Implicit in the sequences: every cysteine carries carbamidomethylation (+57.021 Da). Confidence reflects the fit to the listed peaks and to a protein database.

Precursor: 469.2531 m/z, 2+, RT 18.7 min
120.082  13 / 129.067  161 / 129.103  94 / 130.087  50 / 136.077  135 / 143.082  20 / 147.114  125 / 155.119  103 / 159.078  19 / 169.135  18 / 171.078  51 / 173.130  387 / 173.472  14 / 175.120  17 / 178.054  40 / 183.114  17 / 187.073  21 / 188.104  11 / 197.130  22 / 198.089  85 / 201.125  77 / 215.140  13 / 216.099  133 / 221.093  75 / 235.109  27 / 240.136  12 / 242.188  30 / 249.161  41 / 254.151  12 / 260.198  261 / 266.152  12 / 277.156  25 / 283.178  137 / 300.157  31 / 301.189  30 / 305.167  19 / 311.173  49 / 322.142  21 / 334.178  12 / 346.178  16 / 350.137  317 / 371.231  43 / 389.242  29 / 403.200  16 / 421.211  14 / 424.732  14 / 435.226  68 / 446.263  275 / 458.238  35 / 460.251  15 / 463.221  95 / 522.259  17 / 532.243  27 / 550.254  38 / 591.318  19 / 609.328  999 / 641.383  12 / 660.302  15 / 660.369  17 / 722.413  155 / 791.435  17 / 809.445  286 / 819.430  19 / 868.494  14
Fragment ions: y1+ +K (147.114), y2+ +I (260.198), y3+ +E (389.242), y4+ +G (446.263), y5+ +Y (609.328), y5++ (305.167), y6+ +I (722.413), y7+ +S (809.445), b2+ +GA (129.067), b3+ +S (216.099), y1-H2O+ (129.103), y1-NH3+ (130.087), y2-H2O+ (242.188), y3-H2O+ (371.231), y5-H2O+ (591.318), y7-H2O+ (791.435), b3-H2O+ (198.089), b4-H2O+ (311.173), b7-H2O+ (660.302), a3+ (188.104), parent-H2O++ (460.251), internal-AS (159.078), internal-SI-CO (173.130), internal-SI-H2O (183.114), internal-GE (187.073), internal-SI (201.125), internal-YG (221.093), internal-IY-CO (249.161), internal-IY (277.156), internal-GEI (300.157), internal-IYG (334.178), internal-YGE (350.137), internal-SIYG (421.211), internal-ASIY (435.226), internal-IYGE (463.221), imm. Y (136.077)
Best candidate: GASIYGEIK
Confidence: 0.99
PTMs: none
Formula: C42H68N10O14
Theoretical neutral mass: 936.4916 Da
Intensity explained: 84%
Backbone bonds with an ion: 7 of 8
Source protein: 3-oxoacyl-(Acyl-carrier-protein) synthase, KASII (fabB, Q1Q0M9)
Measured neutral mass: 936.492 Da

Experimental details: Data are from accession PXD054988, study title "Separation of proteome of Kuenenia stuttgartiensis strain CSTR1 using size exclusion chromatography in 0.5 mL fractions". Sample species: Candidatus Kuenenia stuttgartensis. Experimental condition: run type: fraction series; strain: CSTR1; material: cell extract; extract: size exclusion fraction F17 (0.5 mL); fraction: F17. The enzyme used for digestion was trypsin. Instrument = Orbitrap Fusion; fragmentation = HCD.